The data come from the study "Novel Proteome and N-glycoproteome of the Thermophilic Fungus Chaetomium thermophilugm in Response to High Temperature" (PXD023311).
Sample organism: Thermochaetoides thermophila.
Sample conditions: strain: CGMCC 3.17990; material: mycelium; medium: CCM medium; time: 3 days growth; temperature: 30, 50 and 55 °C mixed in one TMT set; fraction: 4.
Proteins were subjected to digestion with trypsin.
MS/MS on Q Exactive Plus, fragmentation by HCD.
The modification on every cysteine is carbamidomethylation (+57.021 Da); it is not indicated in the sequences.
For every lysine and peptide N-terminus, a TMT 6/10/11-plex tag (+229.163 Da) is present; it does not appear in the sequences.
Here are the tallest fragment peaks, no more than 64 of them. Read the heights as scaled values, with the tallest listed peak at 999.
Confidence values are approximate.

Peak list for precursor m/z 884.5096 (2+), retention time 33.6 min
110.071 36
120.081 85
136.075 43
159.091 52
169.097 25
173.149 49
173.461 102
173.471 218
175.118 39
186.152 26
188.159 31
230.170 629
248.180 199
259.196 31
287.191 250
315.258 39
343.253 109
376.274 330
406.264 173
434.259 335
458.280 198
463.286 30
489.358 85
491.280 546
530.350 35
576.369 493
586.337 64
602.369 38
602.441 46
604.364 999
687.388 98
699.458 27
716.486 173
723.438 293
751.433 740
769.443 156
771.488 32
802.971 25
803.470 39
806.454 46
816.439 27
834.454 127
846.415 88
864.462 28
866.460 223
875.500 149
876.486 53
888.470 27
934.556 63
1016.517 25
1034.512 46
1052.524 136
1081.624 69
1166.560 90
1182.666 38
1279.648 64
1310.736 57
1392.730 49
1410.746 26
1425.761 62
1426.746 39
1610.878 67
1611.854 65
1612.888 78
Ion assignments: 376.274 -> y1 | 489.358 -> y2 | 602.441 -> y3 | 716.486 -> y4 | 934.556 -> y5 | 1081.624 -> y6 | 1182.666 -> y7 | 1310.736 -> y8 | 1425.761 -> y9 | 343.253 -> b1 | 458.280 -> b2 | 586.337 -> b3 | 687.388 -> b4 | 834.454 -> b5 | 1052.524 -> b6 | 1166.560 -> b7 | 1279.648 -> b8 | 1392.730 -> b9 | 699.458 -> y4-NH3 | 816.439 -> b5-H2O | 1034.512 -> b6-H2O | 315.258 -> a1 | 806.454 -> a5 | 875.500 -> parent-H2O 2+ | 120.081 -> immonium F | 159.091 -> immonium W | 230.170 -> tag ion
Proposed peptides: {"LDQTFW(diox)NLLK": 0.90}
PTMs: dioxidation on W6
Formula: C77[13C]8H132N16[15N]2O22
Precursor mass error: +4.2 ppm
Explained intensity: 34%
Bonds covered: 9 of 9
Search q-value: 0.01
Species: Chaetomium thermophilum